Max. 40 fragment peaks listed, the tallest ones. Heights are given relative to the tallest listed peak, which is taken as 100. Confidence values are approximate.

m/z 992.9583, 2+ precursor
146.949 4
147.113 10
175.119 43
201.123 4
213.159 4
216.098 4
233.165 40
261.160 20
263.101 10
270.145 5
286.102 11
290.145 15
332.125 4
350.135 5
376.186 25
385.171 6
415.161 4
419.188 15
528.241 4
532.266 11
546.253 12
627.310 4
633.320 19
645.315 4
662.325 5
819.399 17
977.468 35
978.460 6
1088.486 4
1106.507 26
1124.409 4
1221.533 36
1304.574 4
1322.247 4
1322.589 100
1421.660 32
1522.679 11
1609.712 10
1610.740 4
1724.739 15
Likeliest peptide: LFDSTVTDEGTWTLEDR
Confidence in the match: 0.99
Error: -2.1 ppm
Backbone bonds with an ion: 14 of 16
Residues the ladder does not order: L1-F2, G10-T11
Peak assignments: y1+ at 175.119 | int(TV) at 201.123 | a2+ at 233.165 | b2+ at 261.160 | int(FD) at 263.101 | y2+ at 290.145 | int(FDS-H2O) at 332.125 | int(FDS) at 350.135 | b3+ at 376.186 | y3+ at 419.188 | y4+ at 532.266 | b5-H2O+ at 546.253 | y5+ at 633.320 | b6-H2O+ at 645.315 | y6+ at 819.399 | y8+ at 977.468 | y9-H2O+ at 1088.486 | y9+ at 1106.507 | y10+ at 1221.533 | y11-H2O+ at 1304.574 | y11+ at 1322.589 | y12+ at 1421.660 | y13+ at 1522.679 | y14+ at 1609.712 | y15+ at 1724.739

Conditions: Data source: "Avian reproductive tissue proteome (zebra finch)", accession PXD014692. The sample was taken from Taeniopygia guttata. Sample conditions: run type: fraction series; extract: RIPA buffer protein extract, SDS-PAGE in-gel tryptic digest. The proteins were cleaved with trypsin. Fragmentation: HCD; instrument: Q Exactive.